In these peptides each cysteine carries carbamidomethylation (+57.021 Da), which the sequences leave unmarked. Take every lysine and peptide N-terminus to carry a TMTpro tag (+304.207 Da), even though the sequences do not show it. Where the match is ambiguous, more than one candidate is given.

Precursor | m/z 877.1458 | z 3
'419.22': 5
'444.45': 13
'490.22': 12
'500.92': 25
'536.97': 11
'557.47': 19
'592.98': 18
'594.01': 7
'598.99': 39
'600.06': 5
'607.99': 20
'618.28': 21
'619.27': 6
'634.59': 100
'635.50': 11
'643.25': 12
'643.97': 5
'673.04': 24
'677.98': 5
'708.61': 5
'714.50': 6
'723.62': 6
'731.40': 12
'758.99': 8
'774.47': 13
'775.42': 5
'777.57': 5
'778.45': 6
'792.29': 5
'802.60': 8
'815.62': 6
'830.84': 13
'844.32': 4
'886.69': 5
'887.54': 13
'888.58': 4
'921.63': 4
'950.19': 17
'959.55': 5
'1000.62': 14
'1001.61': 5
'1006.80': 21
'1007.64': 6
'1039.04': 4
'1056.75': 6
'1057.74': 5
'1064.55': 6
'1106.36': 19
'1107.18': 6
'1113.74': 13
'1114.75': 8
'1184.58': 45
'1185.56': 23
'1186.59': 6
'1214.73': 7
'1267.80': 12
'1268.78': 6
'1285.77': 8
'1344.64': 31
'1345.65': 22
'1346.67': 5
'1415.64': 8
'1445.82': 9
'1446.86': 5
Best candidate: QLVEIILTACPQDLIQAEDR
Confidence: 0.99
Competing matches: none found
PTMs: only the fixed ones | Theoretical neutral mass: 2628.4117 Da | Intensity explained: 63% | Cleavages seen: 13 of 19 | Measured neutral mass: 2628.416 Da
Explained peaks: y10 = 1184.58 | y11 = 1344.64 | b6^2 = 500.92 | y11^2 = 673.04 | y10 M+1 = 1185.56 | y11 M+1 = 1345.65 | b15^2 = 1006.80 | y5 = 618.28 | b8^2 = 607.99 | b7^2 = 557.47 | b17^2 = 1106.36 | y10^2 = 592.98 | b14^2 = 950.19 | b6 = 1000.62 | b5 = 887.54 | b5^2 = 444.45 | b4 = 774.47 | b7 = 1113.74 | b9-18 = 1267.80 | y6 = 731.40 | y4 = 490.22 | b10 = 1445.82 | b7 M+1 = 1114.75 | b9 = 1285.77 | y13^2 = 758.99 | y12 = 1415.64 | b8 = 1214.73 | y5 M+1 = 619.27 | b10^2 = 723.62 | y14^2 = 815.62 | b10 M+1 = 1446.86 | b4 M+1 = 775.42 | b6 M+1 = 1001.61 | y3 = 419.22 | y8 = 959.55 | b5 M+1 = 888.58 | y7 = 844.32

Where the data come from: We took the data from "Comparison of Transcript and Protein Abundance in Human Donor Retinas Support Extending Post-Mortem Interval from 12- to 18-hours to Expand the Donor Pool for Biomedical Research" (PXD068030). This sample is of Homo sapiens origin. Sample conditions: material: retina (macular punch inferior to fovea); mixed in multiplex: post-mortem interval 12 h and 18 h, 7 donors; fraction: high pH fraction 31% acetonitrile. The digesting enzyme was trypsin. Precursors were fragmented using CID; instrument: Orbitrap Eclipse. Fragment m/z values are accurate only to about 0.5.